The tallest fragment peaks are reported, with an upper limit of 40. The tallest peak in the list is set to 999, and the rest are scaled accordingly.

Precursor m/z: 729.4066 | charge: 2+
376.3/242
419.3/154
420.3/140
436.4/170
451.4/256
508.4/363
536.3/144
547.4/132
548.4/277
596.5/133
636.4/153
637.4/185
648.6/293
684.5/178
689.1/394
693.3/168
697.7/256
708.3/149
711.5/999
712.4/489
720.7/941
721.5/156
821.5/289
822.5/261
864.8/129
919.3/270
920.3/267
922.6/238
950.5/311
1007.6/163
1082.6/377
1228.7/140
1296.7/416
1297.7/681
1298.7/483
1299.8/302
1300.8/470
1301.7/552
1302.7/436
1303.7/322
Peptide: [+304.2071]-AC[+57.0215]TGQQGK[+304.2071] [99%]
PTMs: a TMTpro tag on the N-terminus, carbamidomethylation on C2 and a TMTpro tag on K8
Elemental formula: C48[13C]14H106N14[15N]4O19S
Calculated monoisotopic mass: 1456.7953 Da
Error: +2.3 ppm
Intensity explained: 31%
Backbone bonds with an ion: 6 of 7
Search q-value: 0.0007
Stretches of unproven order: G4-Q5
Ion assignments:
prec-H2O^2+: 720.7
y7: 1082.6
y2: 508.4
b6: 950.5
y5: 821.5
b5: 822.5
y1: 451.4
b1: 376.3
y6: 922.6
b3: 637.4
b7: 1007.6
y3: 636.4
b2: 536.3

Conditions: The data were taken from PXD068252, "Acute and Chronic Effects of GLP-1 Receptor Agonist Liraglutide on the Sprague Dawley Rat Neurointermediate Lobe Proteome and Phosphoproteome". In terms of species, the sample is from Rattus norvegicus. Sample details: material: neurointermediate lobe of pituitary; strain: Sprague Dawley; fraction: 12. Digested with trypsin. Precursors were fragmented using CID; instrument: Orbitrap Fusion Lumos. Fragments were measured at unit resolution, so match them within 0.5 m/z.